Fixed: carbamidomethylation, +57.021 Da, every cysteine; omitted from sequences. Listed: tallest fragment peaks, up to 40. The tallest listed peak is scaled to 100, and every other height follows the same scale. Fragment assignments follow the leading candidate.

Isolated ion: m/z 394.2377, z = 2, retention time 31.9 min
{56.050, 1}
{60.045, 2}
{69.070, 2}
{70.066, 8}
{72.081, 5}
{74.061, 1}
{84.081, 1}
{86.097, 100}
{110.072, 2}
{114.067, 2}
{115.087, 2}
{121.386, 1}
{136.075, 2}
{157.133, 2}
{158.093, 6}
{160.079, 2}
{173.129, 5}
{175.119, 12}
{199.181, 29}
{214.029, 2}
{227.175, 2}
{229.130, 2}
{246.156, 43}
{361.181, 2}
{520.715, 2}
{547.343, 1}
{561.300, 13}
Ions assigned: 175.119 y1 +R | 246.156 y2 +A | 361.181 y3 +D | 561.300 y5 +TV | 227.175 b2 +LI | 158.093 y1-NH3 | 229.130 y2-NH3 | 199.181 a2 | 72.081 imm V | 74.061 imm T | 86.097 imm L/I
Proposed peptide: LITVDAR
Chance of being right: 95%
PTMs: none
Elemental formula: C34H62N10O11
Precursor mass error: +1.1 ppm
Bond coverage: 4 of 6
From protein: GMP synthase [glutamine-hydrolyzing] (guaA, A0A4Y3QHM3)

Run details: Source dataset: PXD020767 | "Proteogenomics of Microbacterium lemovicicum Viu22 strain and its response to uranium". The material is from Microbacterium sp. LEw-1055. Experimental condition: strain: Viu22. Digestion was done with trypsin. Acquisition was done on Q Exactive HF.